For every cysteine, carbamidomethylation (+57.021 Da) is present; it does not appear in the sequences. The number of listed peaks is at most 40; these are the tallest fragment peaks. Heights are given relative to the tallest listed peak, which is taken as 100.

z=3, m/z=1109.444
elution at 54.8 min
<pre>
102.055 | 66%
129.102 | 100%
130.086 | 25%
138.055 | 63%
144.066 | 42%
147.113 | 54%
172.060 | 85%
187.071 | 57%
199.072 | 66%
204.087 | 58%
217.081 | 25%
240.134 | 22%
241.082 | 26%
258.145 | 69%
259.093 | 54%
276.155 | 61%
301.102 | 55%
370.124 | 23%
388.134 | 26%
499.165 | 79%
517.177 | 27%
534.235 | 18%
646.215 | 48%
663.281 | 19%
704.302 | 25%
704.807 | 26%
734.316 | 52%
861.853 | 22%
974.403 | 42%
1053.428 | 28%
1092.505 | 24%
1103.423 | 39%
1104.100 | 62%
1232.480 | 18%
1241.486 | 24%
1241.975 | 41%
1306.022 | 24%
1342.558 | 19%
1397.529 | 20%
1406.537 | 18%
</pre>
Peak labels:
- y1-H2O, 129.102
- b1, 172.060
- b4-H2O, 499.165
- y2-H2O, 258.145
- immonium E, 102.055
- int. ES-H2O, 199.072
- y2, 276.155
- int. EG, 187.071
- b2, 301.102
- y1, 147.113
- int. EE, 259.093
- y6, 734.316
- b5, 646.215
- a1, 144.066
- b8, 974.403
- b9, 1103.423
- b4, 517.177
- b3, 388.134
- int. EE-H2O, 241.082
- y12++ iso1, 704.807
- y1-NH3, 130.086
- y12++, 704.302
- int. ES, 217.081
- y22++, 1241.486
- y9, 1092.505
- b3-H2O, 370.124
- y15++, 861.853
- y5, 663.281
- b10, 1232.480
- y4, 534.235
Putative IDs:
1. (+42.01)-EESEEAKEEEEGGEGEEGEETKEAEEEEK [0.99]
Chemical formula: C131H200N32O69
Calculated mass: 3325.3125 Da
Bond coverage: 17 of 28
Protein's organism: Homo sapiens

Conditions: The sample comes from Homo sapiens. Sample conditions: run type: fraction series; material: post-mortem brain tissue; clinical group: dementia; fraction: ERLIC fraction 23. Proteins were proteolysed with trypsin. The experiment used HCD for fragmentation.